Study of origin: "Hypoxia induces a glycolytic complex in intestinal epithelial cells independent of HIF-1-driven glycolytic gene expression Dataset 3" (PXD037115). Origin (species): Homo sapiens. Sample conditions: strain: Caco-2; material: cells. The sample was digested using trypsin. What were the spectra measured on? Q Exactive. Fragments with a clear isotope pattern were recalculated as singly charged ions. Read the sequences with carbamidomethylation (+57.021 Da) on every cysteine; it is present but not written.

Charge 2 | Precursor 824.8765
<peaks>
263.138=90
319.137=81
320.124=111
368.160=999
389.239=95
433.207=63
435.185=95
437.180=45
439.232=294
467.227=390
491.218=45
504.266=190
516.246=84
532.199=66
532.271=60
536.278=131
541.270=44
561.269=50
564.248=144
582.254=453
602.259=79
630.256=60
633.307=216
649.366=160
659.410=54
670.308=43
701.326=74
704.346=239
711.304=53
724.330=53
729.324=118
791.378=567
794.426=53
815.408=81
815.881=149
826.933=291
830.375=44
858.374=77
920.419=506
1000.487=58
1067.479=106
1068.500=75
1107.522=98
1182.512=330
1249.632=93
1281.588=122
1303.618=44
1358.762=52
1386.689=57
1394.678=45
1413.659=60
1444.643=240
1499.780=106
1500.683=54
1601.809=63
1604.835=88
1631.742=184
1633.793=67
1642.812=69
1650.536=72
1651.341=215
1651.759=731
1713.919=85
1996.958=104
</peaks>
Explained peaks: 368.160 b3 | 791.378 y7 | 920.419 y8 | 582.254 b5 | 467.227 b4 | 1182.512 y10 | 439.232 a4 | 1444.643 y12 | 704.346 y6 | 633.307 y5 | 504.266 y4 | 564.248 b5-H2O | 1281.588 y11 | 729.324 b6 | 1067.479 y9 | 389.239 y3 | 435.185 int GYVD | 263.138 int YV | 701.326 a6
Best candidate: FGYVDFESAEDLEK (very strong, 99%)
Modified residues: none
Calculated monoisotopic mass: 1647.7304 Da
Precursor error: +4.9 ppm
Intensity explained: 55%
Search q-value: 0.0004
Protein match: Nucleolin (NCL, P19338)
Protein positions: 349-362
Observed mass: 1647.738 Da
Order taken from the database: F1-G2, L12-K14